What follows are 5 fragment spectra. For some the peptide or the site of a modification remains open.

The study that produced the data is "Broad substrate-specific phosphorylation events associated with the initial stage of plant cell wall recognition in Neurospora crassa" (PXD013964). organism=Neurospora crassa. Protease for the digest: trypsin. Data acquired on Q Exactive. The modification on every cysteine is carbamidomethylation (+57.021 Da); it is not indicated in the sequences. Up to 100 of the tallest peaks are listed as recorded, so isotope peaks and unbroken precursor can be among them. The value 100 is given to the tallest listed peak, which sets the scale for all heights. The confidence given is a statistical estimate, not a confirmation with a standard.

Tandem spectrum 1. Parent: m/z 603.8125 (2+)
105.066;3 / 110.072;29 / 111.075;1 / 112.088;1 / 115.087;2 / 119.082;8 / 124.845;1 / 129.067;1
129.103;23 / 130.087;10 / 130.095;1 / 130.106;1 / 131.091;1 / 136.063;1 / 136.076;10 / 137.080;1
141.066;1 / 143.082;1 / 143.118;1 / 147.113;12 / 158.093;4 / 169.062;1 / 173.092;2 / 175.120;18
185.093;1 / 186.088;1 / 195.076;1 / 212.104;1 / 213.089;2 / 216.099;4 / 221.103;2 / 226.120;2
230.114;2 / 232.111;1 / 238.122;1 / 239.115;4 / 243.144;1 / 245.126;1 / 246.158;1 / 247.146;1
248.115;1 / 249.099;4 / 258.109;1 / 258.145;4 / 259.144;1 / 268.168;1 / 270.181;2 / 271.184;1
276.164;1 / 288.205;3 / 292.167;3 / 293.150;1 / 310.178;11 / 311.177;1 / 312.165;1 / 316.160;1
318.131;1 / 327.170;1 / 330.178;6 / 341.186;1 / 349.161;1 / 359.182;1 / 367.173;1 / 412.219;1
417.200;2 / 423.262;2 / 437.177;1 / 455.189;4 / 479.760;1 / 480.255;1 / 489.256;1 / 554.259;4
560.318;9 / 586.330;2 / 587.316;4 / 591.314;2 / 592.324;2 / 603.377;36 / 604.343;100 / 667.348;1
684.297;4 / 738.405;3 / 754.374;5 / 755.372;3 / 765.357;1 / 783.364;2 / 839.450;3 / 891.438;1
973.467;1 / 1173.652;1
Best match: TQHTTDVIYK at M+1
How sure: 99%
Share of listed intensity explained: 34%
Cleavages seen: 7 of 9
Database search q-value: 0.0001
Precursor neutral mass: 1205.610 Da (M+1 peak)
Assignments: 147.113 -> y1, 310.178 -> y2, 423.262 -> y3, 738.405 -> y6, 839.450 -> y7, 230.114 -> b2, 367.173 -> b3, 684.297 -> b6, 783.364 -> b7, 129.103 -> y1-H2O, 130.087 -> y1-NH3, 292.167 -> y2-H2O, 293.150 -> y2-NH3, 212.104 -> b2-H2O, 213.089 -> b2-NH3, 349.161 -> b3-H2O, 765.357 -> b7-H2O, 755.372 -> a7, 318.131 -> internal-TTD, 417.200 -> internal-TTDV, 455.189 -> internal-HTTD, 110.072 -> immonium H, 136.076 -> immonium Y, 111.075 -> immonium H iso1, 130.106 -> y1-H2O iso1, 131.091 -> y1-NH3 iso1, 137.080 -> immonium Y iso1

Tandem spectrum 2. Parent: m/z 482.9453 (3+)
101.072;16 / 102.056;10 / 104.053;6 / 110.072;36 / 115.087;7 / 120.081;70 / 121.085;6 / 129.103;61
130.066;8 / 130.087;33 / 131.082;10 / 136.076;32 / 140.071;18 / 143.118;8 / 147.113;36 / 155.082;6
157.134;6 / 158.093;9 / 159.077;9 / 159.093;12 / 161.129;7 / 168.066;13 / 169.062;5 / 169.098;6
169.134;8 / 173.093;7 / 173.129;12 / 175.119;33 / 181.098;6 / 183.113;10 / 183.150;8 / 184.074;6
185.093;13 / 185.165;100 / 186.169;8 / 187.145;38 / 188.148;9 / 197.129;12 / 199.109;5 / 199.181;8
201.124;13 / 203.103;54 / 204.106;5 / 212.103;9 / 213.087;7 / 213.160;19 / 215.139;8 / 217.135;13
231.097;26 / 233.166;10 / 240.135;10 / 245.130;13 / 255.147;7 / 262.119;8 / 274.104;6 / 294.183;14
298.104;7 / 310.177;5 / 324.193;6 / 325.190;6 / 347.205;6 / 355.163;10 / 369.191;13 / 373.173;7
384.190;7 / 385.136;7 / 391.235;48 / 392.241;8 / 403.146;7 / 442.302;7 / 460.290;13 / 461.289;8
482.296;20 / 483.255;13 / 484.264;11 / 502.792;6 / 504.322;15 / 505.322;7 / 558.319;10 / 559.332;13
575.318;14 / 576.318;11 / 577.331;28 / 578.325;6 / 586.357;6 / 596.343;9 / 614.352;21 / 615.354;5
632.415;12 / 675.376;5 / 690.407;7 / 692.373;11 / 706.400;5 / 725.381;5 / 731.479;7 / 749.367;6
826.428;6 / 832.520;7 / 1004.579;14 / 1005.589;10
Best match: LVTEGDTVKLPFK
How sure: 99%
Share of listed intensity explained: 40%
Cleavages seen: 9 of 12
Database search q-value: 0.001
Precursor neutral mass: 1445.814 Da
Assignments: 147.113 -> y1, 294.183 -> y2, 391.235 -> y3, 504.322 -> y4, 632.415 -> y5, 731.479 -> y6, 832.520 -> y7, 1004.579 -> y9, 502.792 -> y9²⁺, 213.160 -> b2, 577.331 -> b11²⁺, 129.103 -> y1-H2O, 130.087 -> y1-NH3, 558.319 -> y10-H2O²⁺, 185.165 -> a2, 274.104 -> internal-GDT, 373.173 -> internal-GDTV, 403.146 -> internal-TEGD, 442.302 -> internal-TVKL, 102.056 -> immonium E, 120.081 -> immonium F, 121.085 -> immonium F iso1, 186.169 -> a2 iso1, 392.241 -> y3 iso1, 505.322 -> y4 iso1, 1005.589 -> y9 iso1

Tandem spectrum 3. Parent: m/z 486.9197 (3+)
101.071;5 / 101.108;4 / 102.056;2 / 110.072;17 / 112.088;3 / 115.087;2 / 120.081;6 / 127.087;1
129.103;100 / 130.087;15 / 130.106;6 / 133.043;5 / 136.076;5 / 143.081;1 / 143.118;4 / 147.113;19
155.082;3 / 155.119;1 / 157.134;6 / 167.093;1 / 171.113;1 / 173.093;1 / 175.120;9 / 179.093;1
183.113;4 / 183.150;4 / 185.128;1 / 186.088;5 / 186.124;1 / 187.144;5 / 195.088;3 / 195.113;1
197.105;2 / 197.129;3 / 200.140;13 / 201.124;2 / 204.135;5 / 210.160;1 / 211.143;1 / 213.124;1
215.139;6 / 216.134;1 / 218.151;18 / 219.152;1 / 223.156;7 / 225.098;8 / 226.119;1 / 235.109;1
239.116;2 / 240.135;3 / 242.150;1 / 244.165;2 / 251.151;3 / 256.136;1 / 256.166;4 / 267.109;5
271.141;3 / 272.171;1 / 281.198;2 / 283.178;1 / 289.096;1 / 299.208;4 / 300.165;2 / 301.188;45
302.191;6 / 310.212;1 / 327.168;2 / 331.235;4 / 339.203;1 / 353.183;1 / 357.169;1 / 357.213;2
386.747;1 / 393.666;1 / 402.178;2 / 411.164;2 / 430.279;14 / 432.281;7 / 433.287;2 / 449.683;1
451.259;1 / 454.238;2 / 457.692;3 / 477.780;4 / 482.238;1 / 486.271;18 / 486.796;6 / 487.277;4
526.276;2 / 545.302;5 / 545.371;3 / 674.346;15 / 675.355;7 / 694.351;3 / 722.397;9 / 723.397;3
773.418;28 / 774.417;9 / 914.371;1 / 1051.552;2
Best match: no peptide assigned
Precursor neutral mass: 1457.737 Da

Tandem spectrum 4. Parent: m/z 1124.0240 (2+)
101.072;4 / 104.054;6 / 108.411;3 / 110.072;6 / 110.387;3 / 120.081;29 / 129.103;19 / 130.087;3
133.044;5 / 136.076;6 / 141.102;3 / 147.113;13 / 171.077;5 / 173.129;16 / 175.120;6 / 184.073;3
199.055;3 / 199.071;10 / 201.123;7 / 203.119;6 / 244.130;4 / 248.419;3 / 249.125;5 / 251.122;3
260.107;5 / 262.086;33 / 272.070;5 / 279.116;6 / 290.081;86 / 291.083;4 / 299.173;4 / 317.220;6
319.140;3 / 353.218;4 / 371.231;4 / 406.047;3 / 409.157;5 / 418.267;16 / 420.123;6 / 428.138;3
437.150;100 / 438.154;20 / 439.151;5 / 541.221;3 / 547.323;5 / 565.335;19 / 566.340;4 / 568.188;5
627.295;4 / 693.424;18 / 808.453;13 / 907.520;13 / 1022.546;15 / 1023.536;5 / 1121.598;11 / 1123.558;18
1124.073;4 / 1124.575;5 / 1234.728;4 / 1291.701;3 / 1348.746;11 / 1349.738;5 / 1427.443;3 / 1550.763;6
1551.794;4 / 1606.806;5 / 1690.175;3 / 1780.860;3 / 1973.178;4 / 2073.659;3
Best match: CEFMQSDGGLVDVDKFTGLK at M+1
How sure: 90%
Also possible: CEFMQ[Deamidated]SDGGLVDVDKFTGLK (5%)
Share of listed intensity explained: 73%
Cleavages seen: 15 of 19
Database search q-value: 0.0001
Precursor neutral mass: 2246.033 Da (M+1 peak)
Assignments, assuming the first: 147.113 -> y1, 317.220 -> y3, 418.267 -> y4, 565.335 -> y5, 693.424 -> y6, 808.453 -> y7, 907.520 -> y8, 1022.546 -> y9, 1121.598 -> y10, 1234.728 -> y11, 1291.701 -> y12, 1348.746 -> y13, 290.081 -> b2, 437.150 -> b3, 568.188 -> b4, 129.103 -> y1-H2O, 130.087 -> y1-NH3, 547.323 -> y5-H2O, 272.070 -> b2-H2O, 133.044 -> a1, 262.086 -> a2, 409.157 -> a3, 244.130 -> internal-DK, 249.125 -> internal-FT, 251.122 -> internal-FM-CO, 260.107 -> internal-MQ, 279.116 -> internal-FM, 101.072 -> immonium Q, 104.054 -> immonium M, 120.081 -> immonium F, 291.083 -> b2 iso1, 438.154 -> b3 iso1, 566.340 -> y5 iso1, 1349.738 -> y13 iso1

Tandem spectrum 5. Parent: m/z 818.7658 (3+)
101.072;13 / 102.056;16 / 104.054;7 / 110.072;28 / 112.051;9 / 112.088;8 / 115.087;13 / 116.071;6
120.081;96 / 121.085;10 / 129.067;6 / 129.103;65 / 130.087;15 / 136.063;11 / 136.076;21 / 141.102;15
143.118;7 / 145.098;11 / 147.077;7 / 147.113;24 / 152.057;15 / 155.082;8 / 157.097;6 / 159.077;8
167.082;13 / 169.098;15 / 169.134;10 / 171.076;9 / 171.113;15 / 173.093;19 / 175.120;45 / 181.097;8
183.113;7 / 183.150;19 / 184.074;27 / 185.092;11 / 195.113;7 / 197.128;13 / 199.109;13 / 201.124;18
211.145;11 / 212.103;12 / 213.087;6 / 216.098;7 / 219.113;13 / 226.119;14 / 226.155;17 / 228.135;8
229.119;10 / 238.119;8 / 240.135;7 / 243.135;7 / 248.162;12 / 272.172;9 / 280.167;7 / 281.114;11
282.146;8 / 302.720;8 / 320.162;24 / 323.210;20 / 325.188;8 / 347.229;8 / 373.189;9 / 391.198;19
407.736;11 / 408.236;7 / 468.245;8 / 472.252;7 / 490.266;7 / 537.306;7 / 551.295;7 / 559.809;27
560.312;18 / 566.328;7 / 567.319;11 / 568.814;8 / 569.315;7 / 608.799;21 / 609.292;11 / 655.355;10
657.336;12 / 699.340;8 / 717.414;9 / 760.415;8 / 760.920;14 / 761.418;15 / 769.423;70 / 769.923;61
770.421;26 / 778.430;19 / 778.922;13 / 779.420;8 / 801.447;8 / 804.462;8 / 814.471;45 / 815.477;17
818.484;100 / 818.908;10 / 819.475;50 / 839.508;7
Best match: TAFAVFTPPKS[Phospho]PTTLPPSSVVTK at M+1
How sure: 50%
Also possible: TAFAVFTPPKSPT[Phospho]TLPPSSVVTK at M+1 (20%); TAFAVFTPPKSPTT[Phospho]LPPSSVVTK at M+1 (15%); TAFAVFT[Phospho]PPKSPTTLPPSSVVTK at M+1 (5%)
Precursor neutral mass: 2453.276 Da (M+1 peak)
Assignments, assuming the first: 147.113 -> y1, 248.162 -> y2, 347.229 -> y3, 717.414 -> y7, 814.471 -> y8, 407.736 -> y8²⁺, 173.093 -> b2, 320.162 -> b3, 391.198 -> b4, 490.266 -> b5, 129.103 -> y1-H2O, 130.087 -> y1-NH3, 116.071 -> y2-NH3²⁺, 155.082 -> b2-H2O, 373.189 -> b4-H2O, 472.252 -> b5-H2O, 145.098 -> a2, 282.146 -> internal-PPS, 323.210 -> internal-PPK, 468.245 -> internal-PPSSV, 120.081 -> immonium F, 121.085 -> immonium F iso1, 408.236 -> y8²⁺ iso1, 815.477 -> y8 iso1